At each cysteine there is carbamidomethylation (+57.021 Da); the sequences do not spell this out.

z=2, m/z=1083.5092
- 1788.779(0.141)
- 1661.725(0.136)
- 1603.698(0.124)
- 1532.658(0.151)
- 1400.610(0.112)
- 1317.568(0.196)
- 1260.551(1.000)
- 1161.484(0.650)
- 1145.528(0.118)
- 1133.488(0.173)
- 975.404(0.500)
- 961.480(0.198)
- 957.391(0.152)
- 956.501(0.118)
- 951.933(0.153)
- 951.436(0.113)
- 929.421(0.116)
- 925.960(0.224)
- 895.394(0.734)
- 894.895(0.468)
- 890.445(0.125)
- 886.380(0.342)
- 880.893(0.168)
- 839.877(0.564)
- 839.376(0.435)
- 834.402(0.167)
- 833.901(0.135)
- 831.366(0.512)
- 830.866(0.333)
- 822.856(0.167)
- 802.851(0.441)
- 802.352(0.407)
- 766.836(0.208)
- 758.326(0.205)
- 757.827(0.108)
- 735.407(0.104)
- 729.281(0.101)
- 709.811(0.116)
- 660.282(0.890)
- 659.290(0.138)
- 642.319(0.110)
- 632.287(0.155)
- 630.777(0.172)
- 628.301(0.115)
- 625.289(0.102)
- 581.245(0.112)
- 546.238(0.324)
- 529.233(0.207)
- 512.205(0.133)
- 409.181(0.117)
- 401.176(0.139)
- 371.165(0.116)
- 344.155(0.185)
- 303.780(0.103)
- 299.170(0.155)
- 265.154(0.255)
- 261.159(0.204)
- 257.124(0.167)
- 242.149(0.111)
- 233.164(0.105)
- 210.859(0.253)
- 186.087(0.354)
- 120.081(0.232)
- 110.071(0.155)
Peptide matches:
1. DGVHHNPSMWVGTNAGQIFV, 99%
Modifications: none | Elemental formula: C96H140N28O28S | From protein: Lethal(2) giant larvae protein homolog 1-like isoform X1 (LOC116296285, A0A6P8I5D4) | Location: 713-732 | Precursor neutral mass: 2165.004 Da | Cleavage: one end was not made by the enzyme
Ions assigned:
- 1788.779(0.141) b17
- 1661.725(0.136) unassigned
- 1603.698(0.124) b15
- 1532.658(0.151) b14
- 1400.610(0.112) b13-18
- 1317.568(0.196) b12
- 1260.551(1.000) b11
- 1161.484(0.650) b10
- 1145.528(0.118) unassigned
- 1133.488(0.173) a10
- 975.404(0.500) b9
- 961.480(0.198) unassigned
- 957.391(0.152) b9-18
- 956.501(0.118) unassigned
- 951.933(0.153) b18(2+) 13C
- 951.436(0.113) b18(2+)
- 929.421(0.116) unassigned
- 925.960(0.224) unassigned
- 895.394(0.734) b17(2+) 13C
- 894.895(0.468) b17(2+)
- 890.445(0.125) unassigned
- 886.380(0.342) b17-17(2+)
- 880.893(0.168) unassigned
- 839.877(0.564) unassigned
- 839.376(0.435) unassigned
- 834.402(0.167) unassigned
- 833.901(0.135) unassigned
- 831.366(0.512) b16(2+) 13C
- 830.866(0.333) b16(2+)
- 822.856(0.167) unassigned
- 802.851(0.441) b15(2+) 13C
- 802.352(0.407) b15(2+)
- 766.836(0.208) b14(2+)
- 758.326(0.205) b14-17(2+)
- 757.827(0.108) b14-18(2+)
- 735.407(0.104) unassigned
- 729.281(0.101) unassigned
- 709.811(0.116) b13(2+)
- 660.282(0.890) b6
- 659.290(0.138) b12(2+)
- 642.319(0.110) unassigned
- 632.287(0.155) a6
- 630.777(0.172) b11(2+)
- 628.301(0.115) unassigned
- 625.289(0.102) unassigned
- 581.245(0.112) b10(2+)
- 546.238(0.324) b5
- 529.233(0.207) unassigned
- 512.205(0.133) unassigned
- 409.181(0.117) b4
- 401.176(0.139) unassigned
- 371.165(0.116) int(NAGQ)
- 344.155(0.185) int(GTNA)
- 303.780(0.103) unassigned
- 299.170(0.155) int(GQI)
- 265.154(0.255) y2
- 261.159(0.204) int(IF)
- 257.124(0.167) int(AGQ)
- 242.149(0.111) int(QI)
- 233.164(0.105) int(IF-28)
- 210.859(0.253) unassigned
- 186.087(0.354) int(NA)
- 120.081(0.232) Imm-F
- 110.071(0.155) Imm-H

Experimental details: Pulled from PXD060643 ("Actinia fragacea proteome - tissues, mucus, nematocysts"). Species sampled: Actinia fragacea. The sample: extract: SDT buffer protein extract, trypsin digest. The proteins had been digested by trypsin. Measured on Q Exactive HF (HCD).